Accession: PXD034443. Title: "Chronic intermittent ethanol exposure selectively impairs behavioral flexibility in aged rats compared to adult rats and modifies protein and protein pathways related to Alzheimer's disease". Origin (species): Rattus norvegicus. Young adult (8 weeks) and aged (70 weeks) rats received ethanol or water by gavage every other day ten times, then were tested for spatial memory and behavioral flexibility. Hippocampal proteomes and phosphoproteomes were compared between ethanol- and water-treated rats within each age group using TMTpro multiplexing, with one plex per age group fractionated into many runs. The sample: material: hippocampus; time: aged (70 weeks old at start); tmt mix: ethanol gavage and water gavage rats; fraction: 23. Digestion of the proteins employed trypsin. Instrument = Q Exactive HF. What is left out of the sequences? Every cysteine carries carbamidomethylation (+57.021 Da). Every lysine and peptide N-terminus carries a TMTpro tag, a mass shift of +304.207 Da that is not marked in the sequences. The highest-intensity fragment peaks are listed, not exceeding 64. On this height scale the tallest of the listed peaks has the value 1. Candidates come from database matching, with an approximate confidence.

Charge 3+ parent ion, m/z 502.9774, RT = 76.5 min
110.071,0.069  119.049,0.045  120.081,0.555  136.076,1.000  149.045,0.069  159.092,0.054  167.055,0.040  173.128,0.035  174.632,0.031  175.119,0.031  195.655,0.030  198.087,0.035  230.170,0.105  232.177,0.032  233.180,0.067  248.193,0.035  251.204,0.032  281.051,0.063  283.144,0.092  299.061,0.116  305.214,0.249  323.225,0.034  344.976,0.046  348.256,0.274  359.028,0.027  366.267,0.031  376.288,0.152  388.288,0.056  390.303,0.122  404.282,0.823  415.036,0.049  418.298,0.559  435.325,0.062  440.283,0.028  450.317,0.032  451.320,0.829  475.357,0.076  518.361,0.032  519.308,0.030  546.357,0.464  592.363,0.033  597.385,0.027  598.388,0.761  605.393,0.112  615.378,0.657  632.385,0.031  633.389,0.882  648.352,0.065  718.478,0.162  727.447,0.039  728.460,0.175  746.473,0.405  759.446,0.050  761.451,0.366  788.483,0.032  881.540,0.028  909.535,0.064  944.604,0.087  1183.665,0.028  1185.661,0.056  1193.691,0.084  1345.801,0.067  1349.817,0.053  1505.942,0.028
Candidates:
* LQSLYFK [0.99]
Modified residues: only the fixed ones
Calculated monoisotopic mass: 1505.9103 Da
Precursor error: +0.0 ppm
Explained intensity: 69%
Backbone bonds with an ion: 6 of 6
Protein match: Disheveled-associated activator of morphogenesis 1 (Daam1, A0A8I6GM04)
Order not fixed by the main ion series: none
Assigned peaks: F immonium (120.081); Y immonium (136.076); cleaved tag (305.214); a1 (390.303); b1 (418.298); y1 (451.320); a2 (518.361); b2 (546.357); y2 (598.388); a3 (605.393); b3-18 (615.378); b3 (633.389); a4 (718.478); b4-18 (728.460); b4 (746.473); y3 (761.451); a5 (881.540); b5 (909.535)